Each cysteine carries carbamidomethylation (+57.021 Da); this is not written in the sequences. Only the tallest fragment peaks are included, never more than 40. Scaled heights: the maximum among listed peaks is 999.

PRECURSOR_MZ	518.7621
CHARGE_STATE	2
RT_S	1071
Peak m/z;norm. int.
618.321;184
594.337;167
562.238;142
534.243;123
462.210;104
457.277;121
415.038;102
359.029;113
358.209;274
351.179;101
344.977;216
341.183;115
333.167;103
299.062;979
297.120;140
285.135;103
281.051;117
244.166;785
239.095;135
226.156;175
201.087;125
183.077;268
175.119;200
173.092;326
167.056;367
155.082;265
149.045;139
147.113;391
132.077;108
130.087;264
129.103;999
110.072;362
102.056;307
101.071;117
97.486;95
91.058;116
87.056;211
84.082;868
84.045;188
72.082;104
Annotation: imm. V (72.082), imm. E-H2O (84.045), imm. K-NH3 (84.082), imm. N (87.056), imm. Q (101.071), a1 (102.056), imm. H (110.072), y1-H2O (129.103), y1-NH3 (130.087), y1 (147.113), a2 (173.092), b2-H2O (183.077), b2 (201.087), y2-H2O (226.156), y2 (244.166), b3-H2O (297.120), y3-NH3 (341.183), internal HVN (351.179), y3 (358.209), y4 (457.277), b5-H2O (562.238), y5 (594.337)
Assignment: EANQHVNPK
Assignment confidence: high
Mods: none | Formula: C43H69N15O15 | Share of listed intensity explained: 65% | Cleavages seen: 6 of 8 | Residues the ladder does not order: E1-A2, N3-Q4

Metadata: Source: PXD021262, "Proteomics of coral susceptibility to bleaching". Sample details: organism: Montipora capitata; material: coral tissue and skeletal matrix. Protein digestion was performed with trypsin. Note that the data were acquired on Q Exactive with HCD fragmentation.